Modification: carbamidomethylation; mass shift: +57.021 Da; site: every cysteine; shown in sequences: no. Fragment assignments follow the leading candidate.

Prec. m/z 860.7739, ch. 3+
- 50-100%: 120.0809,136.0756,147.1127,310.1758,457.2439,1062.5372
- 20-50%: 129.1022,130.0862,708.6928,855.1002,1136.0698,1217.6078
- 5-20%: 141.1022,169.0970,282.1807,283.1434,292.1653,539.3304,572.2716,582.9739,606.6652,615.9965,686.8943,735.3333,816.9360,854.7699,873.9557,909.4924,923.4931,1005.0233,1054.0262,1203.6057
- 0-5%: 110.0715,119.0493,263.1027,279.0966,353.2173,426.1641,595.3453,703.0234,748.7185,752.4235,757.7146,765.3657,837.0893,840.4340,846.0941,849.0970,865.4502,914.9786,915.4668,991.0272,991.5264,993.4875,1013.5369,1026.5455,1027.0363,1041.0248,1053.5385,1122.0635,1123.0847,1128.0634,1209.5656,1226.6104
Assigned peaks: 147.1127 y1 +K; 310.1758 y2 +Y; 457.2439 y3 +F; 572.2716 y4 +D; 735.3333 y5 +Y; 993.4875 y16++; 837.0893 y21+++; 169.0970 b2 +AP; 282.1807 b3 +L; 353.2173 b4 +A; 595.3453 b6 +LE; 539.3304 b10++; 686.8943 b13++ +GTH; 816.9360 b15++ +ME; 873.9557 b16++ +N; 923.4931 b17++ +V; 1005.0233 b18++ +Y; 1062.5372 b19++ +D; 1136.0698 b20++ +F; 1217.6078 b21++ +Y; 129.1022 y1-H2O; 130.0862 y1-NH3; 292.1653 y2-H2O; 865.4502 b16-NH3++; 914.9786 b17-NH3++; 1053.5385 b19-H2O++; 1054.0262 b19-NH3++; 141.1022 a2; 854.7699 precursor-H2O+++; 855.1002 precursor-NH3+++; 263.1027 internal DF; 279.0966 internal YD; 426.1641 internal YDF; 110.0715 imm(H); 120.0809 imm(F); 136.0756 imm(Y)
Assignment: APLALERGLRGTHMENVYDFYK
Confidence: 99%
Formula: C116H178N32O33S | Monoisotopic mass: 2579.2955 Da | Precursor mass error: +1.7 ppm | Source protein: Hydroxymethylglutaryl-CoA synthase, mitochondrial (HMGCS2, P54868) | Position in protein: 222-243 | Taxon: Homo sapiens | Observed mass: 2579.300 Da | Residues whose order the peaks leave open: L5-E6, R7-R10, G11-H13, M14-E15

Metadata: Sample species: Homo sapiens. The digesting enzyme was trypsin. The data were collected using HCD fragmentation.